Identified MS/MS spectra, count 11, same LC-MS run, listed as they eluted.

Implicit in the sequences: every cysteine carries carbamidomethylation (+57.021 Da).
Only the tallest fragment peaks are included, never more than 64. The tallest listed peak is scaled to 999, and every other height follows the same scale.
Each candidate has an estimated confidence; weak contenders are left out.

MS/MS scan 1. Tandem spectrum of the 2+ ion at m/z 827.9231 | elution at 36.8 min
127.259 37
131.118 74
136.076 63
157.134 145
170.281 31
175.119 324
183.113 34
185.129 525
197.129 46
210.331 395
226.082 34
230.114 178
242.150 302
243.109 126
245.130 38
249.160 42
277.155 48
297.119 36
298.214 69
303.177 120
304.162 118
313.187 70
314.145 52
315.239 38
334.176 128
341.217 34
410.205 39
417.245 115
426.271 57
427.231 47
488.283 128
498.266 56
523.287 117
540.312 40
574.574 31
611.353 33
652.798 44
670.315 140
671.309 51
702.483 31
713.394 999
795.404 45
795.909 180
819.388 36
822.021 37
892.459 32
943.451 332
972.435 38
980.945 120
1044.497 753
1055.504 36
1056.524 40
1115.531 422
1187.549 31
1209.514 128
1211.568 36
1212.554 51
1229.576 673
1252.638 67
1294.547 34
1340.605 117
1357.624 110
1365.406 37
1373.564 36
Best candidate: IALQNATDDPQALER
Conf.: 0.99
Runners-up: n/a
Chemical formula: C69H115N21O26 | Precursor mass error: -0.3 ppm | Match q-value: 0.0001
Annotated peaks: y6 = 713.394, y9 = 1044.497, y11 = 1229.576, b2 = 185.129, y10 = 1115.531, y8 = 943.451, y1 = 175.119, LQ internal = 242.150, a2 = 157.134, y12-18^2+ = 670.315, y4 = 488.283, QN internal = 243.109, y2 = 304.162, b5-17 = 523.287, y12-17 = 1340.605, y3 = 417.245, y12 = 1357.624, ALQ internal = 313.187, b3 = 298.214, b4 = 426.271, QNA internal = 314.145, y11-17 = 1212.554, ALQN internal = 427.231, b5 = 540.312, y11-18 = 1211.568, b6 = 611.353

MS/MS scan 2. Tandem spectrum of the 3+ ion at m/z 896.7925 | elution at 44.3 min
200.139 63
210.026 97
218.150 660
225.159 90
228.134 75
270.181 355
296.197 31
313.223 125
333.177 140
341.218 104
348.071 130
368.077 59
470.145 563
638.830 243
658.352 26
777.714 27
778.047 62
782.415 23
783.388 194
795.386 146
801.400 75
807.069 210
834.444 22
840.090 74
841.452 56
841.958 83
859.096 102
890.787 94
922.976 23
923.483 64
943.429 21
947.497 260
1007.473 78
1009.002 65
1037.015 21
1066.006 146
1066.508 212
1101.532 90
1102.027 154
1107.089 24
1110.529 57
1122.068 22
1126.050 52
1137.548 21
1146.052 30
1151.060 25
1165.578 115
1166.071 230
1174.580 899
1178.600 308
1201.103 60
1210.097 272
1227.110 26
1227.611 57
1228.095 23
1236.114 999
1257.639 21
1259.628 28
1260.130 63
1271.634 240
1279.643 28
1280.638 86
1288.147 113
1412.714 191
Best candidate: LGVAPYNESRPVELRPDFSLDDAK
Conf.: 0.99
Runners-up: n/a
Chemical formula: C119H186N32O39 | Precursor mass error: +0.1 ppm | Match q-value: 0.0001
Annotated peaks: b22^2+ = 1236.114, y20^2+ = 1174.580, y2 = 218.150, b3 = 270.181, b21^2+ = 1178.600, y21^2+ = 1210.097, b17^2+ = 947.497, y11^2+ = 638.830, b23^2+ = 1271.634, y20-17^2+ = 1166.071, y21^3+ = 807.069, b13 = 1412.714, y7 = 795.386, y3 = 333.177, a4 = 313.223, y20-18^2+ = 1165.578, y23^2+ = 1288.147, b4 = 341.218, y23^3+ = 859.096, precursor-18^3+ = 890.787, b15^2+ isotope = 841.958, y9 = 1007.473, GVA internal = 228.134, y22^3+ = 840.090, y2-18 = 200.139, y22^2+ isotope = 1260.130, y21-18^2+ = 1201.103, b22-17^2+ = 1227.611, b15^2+ = 841.452, y19^2+ = 1126.050, y23-17^2+ = 1279.643, y22^2+ = 1259.628, b22-18^2+ = 1227.110, y16^2+ = 922.976

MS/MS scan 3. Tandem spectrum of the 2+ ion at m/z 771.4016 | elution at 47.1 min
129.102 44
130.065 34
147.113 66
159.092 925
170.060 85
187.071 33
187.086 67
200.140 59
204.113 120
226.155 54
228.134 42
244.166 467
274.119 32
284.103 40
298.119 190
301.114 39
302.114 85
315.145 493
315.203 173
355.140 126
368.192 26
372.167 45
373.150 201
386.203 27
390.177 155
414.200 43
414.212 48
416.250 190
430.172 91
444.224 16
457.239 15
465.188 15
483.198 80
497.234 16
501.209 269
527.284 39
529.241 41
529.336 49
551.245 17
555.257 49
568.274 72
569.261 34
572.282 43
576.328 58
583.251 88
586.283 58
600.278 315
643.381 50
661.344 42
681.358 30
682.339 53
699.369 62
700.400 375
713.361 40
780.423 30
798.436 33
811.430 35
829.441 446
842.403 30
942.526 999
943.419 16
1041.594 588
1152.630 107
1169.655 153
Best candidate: ADWQVIEGNITAPK
Conf.: 0.99
Runners-up: n/a
Chemical formula: C69H108N18O22 | Precursor mass error: +0.1 ppm | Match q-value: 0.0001
Annotated peaks: y9 = 942.526, Imm-W = 159.092, y10 = 1041.594, WQ internal = 315.145, y2 = 244.166, y8 = 829.441, y7 = 700.400, b5 = 600.278, b4 = 501.209, b3 = 373.150, y4 = 416.250, y3 = 315.203, y11 = 1169.655, b3-18 = 355.140, y11-17 = 1152.630, DWQ internal = 430.172, b5-17 = 583.251, DW internal = 302.114, b4-18 = 483.198, y1 = 147.113, QV-28 internal = 200.140, y11-18^2+ = 576.328, y2-18 = 226.155, y6 = 643.381, y5 = 529.336, WQV internal = 414.212, y1-18 = 129.102, IEGN internal = 414.200, a5 = 572.282, QV internal = 228.134, DWQV internal = 529.241, b6 = 713.361, EGN internal = 301.114, y8-18 = 811.430, b2 = 187.071, DW-28 internal = 274.119, b7 = 842.403, GNIT internal = 386.203

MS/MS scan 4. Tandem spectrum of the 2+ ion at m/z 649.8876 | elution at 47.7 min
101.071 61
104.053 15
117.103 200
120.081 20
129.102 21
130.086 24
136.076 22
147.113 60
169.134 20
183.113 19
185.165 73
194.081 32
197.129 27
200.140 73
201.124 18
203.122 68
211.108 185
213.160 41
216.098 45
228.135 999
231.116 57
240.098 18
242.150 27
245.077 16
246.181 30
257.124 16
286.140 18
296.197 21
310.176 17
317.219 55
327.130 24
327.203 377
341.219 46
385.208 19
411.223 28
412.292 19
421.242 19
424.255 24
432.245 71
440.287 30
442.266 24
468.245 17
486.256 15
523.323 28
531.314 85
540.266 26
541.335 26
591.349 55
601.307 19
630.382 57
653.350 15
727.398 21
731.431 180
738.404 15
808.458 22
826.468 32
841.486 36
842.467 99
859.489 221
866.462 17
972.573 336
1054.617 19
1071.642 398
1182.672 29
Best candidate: VQVIQTVVDAVK
Conf.: 0.99
Runners-up: n/a
Chemical formula: C58H103N15O18 | Precursor mass error: +0.1 ppm | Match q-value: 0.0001
Annotated peaks: b2 = 228.135, y10 = 1071.642, b3 = 327.203, y9 = 972.573, y8 = 859.489, b2-17 = 211.108, y7 = 731.431, y8-17 = 842.467, y5 = 531.314, VI-28 internal = 185.165, a2 = 200.140, y4 = 432.245, Imm-Q = 101.071, y1 = 147.113, y6 = 630.382, y11-18^2+ = 591.349, y3 = 317.219, QVI internal = 341.219, VI internal = 213.160, y8-18 = 841.486, y2 = 246.181, b4 = 440.287, y11-17 = 1182.672, IQ internal = 242.150, VIQT internal = 442.266, y1-17 = 130.086, y1-18 = 129.102, y10-17 = 1054.617, a4 = 412.292, VVDA internal = 385.208, y8-18^2+ = 421.242, TV-18 internal = 183.113, TV internal = 201.124, VDA internal = 286.140, b3-17 = 310.176

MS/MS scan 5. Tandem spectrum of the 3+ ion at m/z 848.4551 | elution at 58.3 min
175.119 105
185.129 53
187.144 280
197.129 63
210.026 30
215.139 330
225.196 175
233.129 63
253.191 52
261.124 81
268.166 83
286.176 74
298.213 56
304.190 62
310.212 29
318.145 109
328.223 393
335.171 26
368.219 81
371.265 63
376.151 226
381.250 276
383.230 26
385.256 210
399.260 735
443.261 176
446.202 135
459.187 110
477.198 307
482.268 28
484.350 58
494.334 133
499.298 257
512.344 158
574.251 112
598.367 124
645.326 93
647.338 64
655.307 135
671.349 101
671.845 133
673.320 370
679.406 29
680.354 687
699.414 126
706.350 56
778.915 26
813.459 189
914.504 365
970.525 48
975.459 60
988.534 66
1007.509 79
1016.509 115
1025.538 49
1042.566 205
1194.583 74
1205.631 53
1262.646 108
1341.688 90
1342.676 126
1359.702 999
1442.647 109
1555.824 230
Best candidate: TILAIPYDTPVPGYQTNTVNPLR
Conf.: 0.99
Runners-up: n/a
Chemical formula: C116H183N29O35 | Precursor mass error: +0.1 ppm | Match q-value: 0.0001
Annotated peaks: y12 = 1359.702, b4 = 399.260, y12^2+ = 680.354, b3 = 328.223, PYDTPV internal = 673.320, y8 = 914.504, b2 = 215.139, PYDT internal = 477.198, a2 = 187.144, b4-18 = 381.250, y4 = 499.298, y14 = 1555.824, PYD internal = 376.151, y3 = 385.256, y9 = 1042.566, y7 = 813.459, b5 = 512.344, PGYQ internal = 446.202, b5-18 = 494.334, y12-17^2+ = 671.845, y12-17 = 1342.676, y6 = 699.414, y5 = 598.367, y18^2+ = 1016.509, PYDTP internal = 574.251, PGY internal = 318.145, y11 = 1262.646, y1 = 175.119, y12-18^2+ = 671.349, y12-18 = 1341.688, PY internal = 261.124, y18-18^2+ = 1007.509, b9 = 988.534, a4 = 371.265, PY-28 internal = 233.129, b2-18 = 197.129, a5 = 484.350, ILA internal = 298.213, y10 = 1205.631, LA internal = 185.129, y9-17 = 1025.538, b9-18 = 970.525, b3-18 = 310.212, y4-17 = 482.268

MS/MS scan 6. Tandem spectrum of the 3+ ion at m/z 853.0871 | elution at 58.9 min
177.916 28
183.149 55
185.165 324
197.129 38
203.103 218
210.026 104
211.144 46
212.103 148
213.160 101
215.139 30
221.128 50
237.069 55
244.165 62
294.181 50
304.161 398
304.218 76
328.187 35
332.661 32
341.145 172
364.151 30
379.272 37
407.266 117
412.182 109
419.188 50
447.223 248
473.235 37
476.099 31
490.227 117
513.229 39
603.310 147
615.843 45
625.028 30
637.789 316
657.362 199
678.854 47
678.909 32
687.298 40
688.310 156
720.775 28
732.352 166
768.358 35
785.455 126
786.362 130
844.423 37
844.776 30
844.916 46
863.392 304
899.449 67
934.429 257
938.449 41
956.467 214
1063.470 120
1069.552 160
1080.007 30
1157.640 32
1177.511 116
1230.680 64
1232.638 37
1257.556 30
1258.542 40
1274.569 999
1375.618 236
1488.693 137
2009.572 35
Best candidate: VIDSDGAQLGIITPNEAMEIADER
Conf.: 0.99
Runners-up: n/a
Chemical formula: C107H177N29O41S | Precursor mass error: +0.7 ppm | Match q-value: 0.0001
Annotated peaks: y11 = 1274.569, y2 = 304.161, a2 = 185.165, y11^2+ = 637.789, y7 = 863.392, y8 = 934.429, y12 = 1375.618, b10 = 956.467, PNE internal = 341.145, y6 = 732.352, b11 = 1069.552, y12^2+ = 688.310, PN internal = 212.103, y5 = 603.310, y13 = 1488.693, b8 = 786.362, y9 = 1063.470, y4 = 490.227, y10 = 1177.511, PNEA internal = 412.182, b2 = 213.160, b9 = 899.449, y3 = 419.188, b10-18 = 938.449, IT-18 internal = 197.129, b3 = 328.187, b8-18 = 768.358, IT internal = 215.139

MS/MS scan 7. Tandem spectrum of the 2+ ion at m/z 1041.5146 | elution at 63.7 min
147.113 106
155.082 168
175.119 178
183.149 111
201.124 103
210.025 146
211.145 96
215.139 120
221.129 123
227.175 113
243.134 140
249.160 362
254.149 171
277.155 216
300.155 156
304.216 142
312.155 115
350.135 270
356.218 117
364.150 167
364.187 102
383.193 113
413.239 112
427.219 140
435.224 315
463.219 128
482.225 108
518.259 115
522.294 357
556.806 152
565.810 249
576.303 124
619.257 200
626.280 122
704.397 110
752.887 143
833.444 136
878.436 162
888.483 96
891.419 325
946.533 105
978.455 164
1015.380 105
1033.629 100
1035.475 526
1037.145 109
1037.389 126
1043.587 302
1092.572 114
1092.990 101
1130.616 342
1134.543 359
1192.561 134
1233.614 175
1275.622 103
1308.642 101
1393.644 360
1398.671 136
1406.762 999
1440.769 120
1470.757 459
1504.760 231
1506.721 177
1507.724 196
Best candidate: YADLLLCVVGSPFENQEK
Conf.: 0.99
Runners-up: n/a
Chemical formula: C93H144N22O30S | Precursor mass error: +0.3 ppm | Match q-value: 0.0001
Annotated peaks: y9 = 1035.475, y12 = 1393.644, y10 = 1134.543, y7 = 891.419, a4 = 435.224, b3 = 350.135, y13 isotope = 1507.724, y13 = 1506.721, y11 = 1233.614, y8 = 978.455, ADL internal = 300.155, b4 = 463.219, b5 = 576.303, y4 = 518.259, ADLL internal = 413.239, y1 = 147.113

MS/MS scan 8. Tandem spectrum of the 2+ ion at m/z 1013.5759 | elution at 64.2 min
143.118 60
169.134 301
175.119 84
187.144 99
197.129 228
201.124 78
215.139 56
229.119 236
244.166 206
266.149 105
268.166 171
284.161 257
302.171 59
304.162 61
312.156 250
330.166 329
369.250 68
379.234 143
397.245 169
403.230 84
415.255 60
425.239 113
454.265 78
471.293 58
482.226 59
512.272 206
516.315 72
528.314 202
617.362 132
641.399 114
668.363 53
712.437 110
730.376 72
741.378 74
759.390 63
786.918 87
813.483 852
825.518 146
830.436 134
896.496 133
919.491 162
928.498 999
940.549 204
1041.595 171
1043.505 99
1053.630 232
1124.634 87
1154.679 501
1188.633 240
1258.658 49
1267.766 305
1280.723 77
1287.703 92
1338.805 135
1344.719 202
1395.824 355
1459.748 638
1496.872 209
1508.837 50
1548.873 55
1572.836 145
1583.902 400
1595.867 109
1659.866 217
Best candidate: VETISTGALTLDLALGGGLPK
Conf.: 0.99
Runners-up: n/a
Chemical formula: C90H156N22O30 | Precursor mass error: +0.7 ppm | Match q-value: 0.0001
Annotated peaks: y12 = 1154.679, y17 = 1583.902, y15 = 1395.824, b3 = 330.166, y13 = 1267.766, b3-18 = 312.156, b2 = 229.119, y11 = 1053.630, TI-18 internal = 197.129, y16 = 1496.872, b5-18 = 512.272, y2 = 244.166, y10 = 940.549, y6 = 528.314, GLP internal = 268.166, y4-17 = 397.245, y9 = 825.518, y14 = 1338.805, y7 = 641.399, b4-18 = 425.239, y8 = 712.437, TI-28 internal = 187.144, a2 = 201.124, y5-17 = 454.265, b8-18 = 741.378, b8 = 759.390, a3 = 302.171, y5 = 471.293, TI internal = 215.139

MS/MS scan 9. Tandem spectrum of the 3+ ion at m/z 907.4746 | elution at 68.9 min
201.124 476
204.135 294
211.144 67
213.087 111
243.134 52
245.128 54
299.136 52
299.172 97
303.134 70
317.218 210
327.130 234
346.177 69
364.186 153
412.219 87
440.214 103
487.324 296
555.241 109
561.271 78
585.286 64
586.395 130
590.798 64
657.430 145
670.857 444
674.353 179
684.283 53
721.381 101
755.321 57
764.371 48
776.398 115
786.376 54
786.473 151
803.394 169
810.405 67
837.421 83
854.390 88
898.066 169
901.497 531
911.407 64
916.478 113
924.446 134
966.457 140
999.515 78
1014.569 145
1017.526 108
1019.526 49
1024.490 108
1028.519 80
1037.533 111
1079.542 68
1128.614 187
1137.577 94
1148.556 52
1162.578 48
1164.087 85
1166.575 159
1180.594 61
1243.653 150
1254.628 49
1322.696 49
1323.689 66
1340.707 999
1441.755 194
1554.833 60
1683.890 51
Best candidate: TVYPFTTNIELTPDNIDEAVGLIGK
Conf.: 0.99
Runners-up: n/a
Chemical formula: C123H194N28O41 | Precursor mass error: +2.3 ppm | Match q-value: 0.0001
Annotated peaks: y13 = 1340.707, y9 = 901.497, b2 = 201.124, y13^2+ = 670.857, y5 = 487.324, y2 = 204.135, PDN internal = 327.130, y3 = 317.218, y14 = 1441.755, PFTTNI internal = 674.353, b10 = 1166.575, b3 = 364.186, y8 = 786.473, y12 = 1243.653, y7 = 657.430, b8 = 924.446, y6 = 586.395, PD internal = 213.087, b9 = 1037.533, PDNID internal = 555.241, PDNI internal = 440.214, y14^2+ = 721.381, PFTTN internal = 561.271, b3-18 = 346.177, b7 = 810.405, y13-17 = 1323.689, y15 = 1554.833, PF internal = 245.128, PDNIDE internal = 684.283, b10-18 = 1148.556, IE internal = 243.134, y16 = 1683.890, b9-18 = 1019.526, y13-18 = 1322.696

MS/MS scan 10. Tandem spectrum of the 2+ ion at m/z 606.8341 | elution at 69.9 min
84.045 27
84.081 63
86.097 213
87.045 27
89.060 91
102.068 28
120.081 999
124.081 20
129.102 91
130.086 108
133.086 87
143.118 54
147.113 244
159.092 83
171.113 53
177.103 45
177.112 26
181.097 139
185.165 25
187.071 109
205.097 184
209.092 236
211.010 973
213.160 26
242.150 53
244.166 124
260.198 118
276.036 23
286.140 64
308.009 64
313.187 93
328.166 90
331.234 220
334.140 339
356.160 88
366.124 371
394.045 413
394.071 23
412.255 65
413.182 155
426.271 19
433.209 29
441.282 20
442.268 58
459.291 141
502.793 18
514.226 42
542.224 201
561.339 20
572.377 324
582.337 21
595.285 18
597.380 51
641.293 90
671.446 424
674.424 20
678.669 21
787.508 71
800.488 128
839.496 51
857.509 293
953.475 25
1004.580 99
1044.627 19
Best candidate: [Gln->pyro-Glu]-QPFGEVLQALK
Conf.: 0.99
Runners-up: n/a
Chemical formula: C57H89N13O16 | Precursor mass error: -1.1 ppm | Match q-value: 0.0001
Annotated peaks: Imm-F = 120.081, y6 = 671.446, FGE internal = 334.140, y5 = 572.377, y8 = 857.509, y1 = 147.113, b2 = 209.092, y3 = 331.234, Imm-L/I = 86.097, b5 = 542.224, FG internal = 205.097, b4 = 413.182, y4 = 459.291, a2 = 181.097, y7 = 800.488, y2 = 260.198, GE internal = 187.071, y1-17 = 130.086, y9 = 1004.580, LQA internal = 313.187, y1-18 = 129.102, b6 = 641.293, a3 = 328.166, b3 = 356.160, VLQA internal = 412.255, GEV internal = 286.140, Imm-K-17 = 84.081, y4-17 = 442.268, LQ internal = 242.150, y8-18 = 839.496, FG-28 internal = 177.103, a5 = 514.226, FGEV internal = 433.209, a1 = 84.045, VL internal = 213.160, b9 = 953.475, VL-28 internal = 185.165, y4-18 = 441.282, LQAL internal = 426.271, y9^2+ = 502.793

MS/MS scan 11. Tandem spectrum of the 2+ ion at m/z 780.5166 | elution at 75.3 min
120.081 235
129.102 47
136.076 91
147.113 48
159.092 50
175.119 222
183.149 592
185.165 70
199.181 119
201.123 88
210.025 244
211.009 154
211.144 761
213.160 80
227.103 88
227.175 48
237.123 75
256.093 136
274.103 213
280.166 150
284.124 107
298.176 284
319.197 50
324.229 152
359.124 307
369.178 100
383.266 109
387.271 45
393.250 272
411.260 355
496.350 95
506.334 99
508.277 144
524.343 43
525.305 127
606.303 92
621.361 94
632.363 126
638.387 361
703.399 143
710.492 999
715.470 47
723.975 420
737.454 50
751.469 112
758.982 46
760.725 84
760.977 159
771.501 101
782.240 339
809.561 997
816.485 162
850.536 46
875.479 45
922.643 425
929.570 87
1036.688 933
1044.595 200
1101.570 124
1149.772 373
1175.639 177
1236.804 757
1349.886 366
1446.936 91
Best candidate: IPLSLNIVPLLLVR
Conf.: 0.99
Runners-up: n/a
Chemical formula: C75H134N18O17 | Precursor mass error: +0.8 ppm | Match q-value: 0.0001
Annotated peaks: y6 = 710.492, y7 = 809.561, y9 = 1036.688, b2 = 211.144, y11 = 1236.804, a2 = 183.149, y8 = 922.643, y13^2+ = 723.975, y10 = 1149.772, y12 = 1349.886, b6 = 638.387, b4 = 411.260, PLS internal = 298.176, b4-18 = 393.250, y1 = 175.119, b3 = 324.229, PLS-18 internal = 280.166, PLSLN internal = 525.305, LL-28 internal = 199.181, b7 = 751.469, a4 = 383.266, b5-18 = 506.334, a5 = 496.350, b6-17 = 621.361, y13 = 1446.936, LS internal = 201.123, IV internal = 213.160, IV-28 internal = 185.165, LL internal = 227.175, b8 = 850.536, y3 = 387.271, b5 = 524.343
Apparently also in the isolation window: DGTIMDLLAAEITAK (2+), giving y1 = 147.113, b3 = 274.103, y3 = 319.197, y6 = 632.363, y7 = 703.399, y8 = 816.485, y9 = 929.570, y10 = 1044.595, y11 = 1175.639

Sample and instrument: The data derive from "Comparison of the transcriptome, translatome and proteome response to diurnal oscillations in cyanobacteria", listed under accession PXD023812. Biological source: Synechocystis sp. PCC 6803 substr. GT-I. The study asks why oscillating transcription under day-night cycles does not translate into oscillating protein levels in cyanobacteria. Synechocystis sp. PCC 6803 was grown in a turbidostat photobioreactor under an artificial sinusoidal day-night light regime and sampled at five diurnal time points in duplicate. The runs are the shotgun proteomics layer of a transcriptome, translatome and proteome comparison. Recorded for this sample: strain: PCC 6803 substrain GT-I; material: cells; medium: BG-11; setting: turbidostat photobioreactor, artificial day-night light regime, 7% CO2. The sample was digested using trypsin. Run on Q Exactive HF, fragmented with HCD.